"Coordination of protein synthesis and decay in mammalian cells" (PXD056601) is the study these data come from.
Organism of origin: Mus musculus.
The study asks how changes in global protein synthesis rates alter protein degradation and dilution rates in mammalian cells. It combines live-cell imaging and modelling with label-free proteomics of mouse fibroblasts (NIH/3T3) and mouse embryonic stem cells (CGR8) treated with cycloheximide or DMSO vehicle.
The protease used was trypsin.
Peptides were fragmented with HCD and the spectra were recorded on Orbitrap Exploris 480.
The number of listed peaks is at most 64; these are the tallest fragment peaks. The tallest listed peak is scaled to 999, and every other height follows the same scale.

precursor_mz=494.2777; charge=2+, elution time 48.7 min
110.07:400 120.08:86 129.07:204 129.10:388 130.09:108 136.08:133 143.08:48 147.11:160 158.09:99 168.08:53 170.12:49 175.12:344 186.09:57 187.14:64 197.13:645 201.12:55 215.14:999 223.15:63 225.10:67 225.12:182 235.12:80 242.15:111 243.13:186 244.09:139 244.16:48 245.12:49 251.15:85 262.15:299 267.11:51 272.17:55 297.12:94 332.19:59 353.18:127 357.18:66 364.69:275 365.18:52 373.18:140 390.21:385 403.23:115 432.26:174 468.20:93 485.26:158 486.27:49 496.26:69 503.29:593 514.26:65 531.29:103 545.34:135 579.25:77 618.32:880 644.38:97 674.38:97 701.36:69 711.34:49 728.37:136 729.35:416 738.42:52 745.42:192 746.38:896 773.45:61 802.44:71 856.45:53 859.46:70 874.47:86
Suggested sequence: IETLQANAK - 99%
Molecular formula: C42H74N12O15; Monoisotopic mass: 986.5397 Da; Precursor error: +1.2 ppm; Intensity explained: 24%; From protein: GRIP and coiled-coil domain-containing protein 2 (Gcc2, Q8CHG3); Protein positions: 1067-1075; Measured neutral mass: 986.541 Da
Identified fragments: 147.11: y1 +K; 332.19: y3 +NA; 403.23: y4 +A; 531.29: y5 +Q; 745.42: y7 +TL; 874.47: y8 +E; 243.13: b2 +IE; 129.10: y1-H2O; 130.09: y1-NH3; 201.12: y2-NH3; 514.26: y5-NH3; 856.45: y8-H2O; 225.12: b2-H2O; 215.14: a2
Likely also present: QGQELSVAR (2+), giving 175.12: y1; 186.09: b2; 432.26: y4; 545.34: y5; 674.38: y6; 802.44: y7; 859.46: y8